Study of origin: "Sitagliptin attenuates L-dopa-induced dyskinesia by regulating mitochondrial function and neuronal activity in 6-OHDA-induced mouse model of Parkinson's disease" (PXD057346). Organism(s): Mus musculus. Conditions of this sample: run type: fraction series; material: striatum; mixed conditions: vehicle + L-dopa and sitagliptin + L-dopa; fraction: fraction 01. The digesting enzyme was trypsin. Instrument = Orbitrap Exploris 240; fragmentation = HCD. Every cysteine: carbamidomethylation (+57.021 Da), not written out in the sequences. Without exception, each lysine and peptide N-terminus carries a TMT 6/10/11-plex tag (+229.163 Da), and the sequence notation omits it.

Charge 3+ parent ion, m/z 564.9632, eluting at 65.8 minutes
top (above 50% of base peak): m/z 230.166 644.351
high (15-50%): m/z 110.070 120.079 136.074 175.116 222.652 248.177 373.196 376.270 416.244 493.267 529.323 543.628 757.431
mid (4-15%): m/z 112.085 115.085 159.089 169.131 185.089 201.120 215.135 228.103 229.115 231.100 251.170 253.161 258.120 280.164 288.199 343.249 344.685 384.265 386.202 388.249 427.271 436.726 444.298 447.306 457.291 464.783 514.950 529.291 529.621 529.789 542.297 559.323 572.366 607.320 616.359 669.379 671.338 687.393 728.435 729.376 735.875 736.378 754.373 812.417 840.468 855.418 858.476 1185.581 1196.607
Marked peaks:
112.085  imm R-NH3
159.089  imm W
175.116  y1
222.652  y3++
230.166  intact tag
280.164  y4++
344.685  y5++
388.249  a1
416.244  b1
427.271  y3-NH3
444.298  y3
529.323  b2
542.297  y4-NH3
543.628  prec-CH4SO+++
559.323  y4
616.359  a3
644.351  b3
671.338  y5-NH3
757.431  b4
840.468  b5-H2O
858.476  b5
1185.581  b8-CH4SO
Leading candidate: WIDLTM[Oxidation]EDIRR
Chance of being right: 0.99
PTMs: oxidation on M6; Formula: C71[13C]4H122N19[15N]O22S; Monoisotopic mass: 1691.8868 Da; Mass error: -11.2 ppm; Species: Mus musculus; Neutral mass: 1691.868 Da; Stretches of unproven order: I9-R10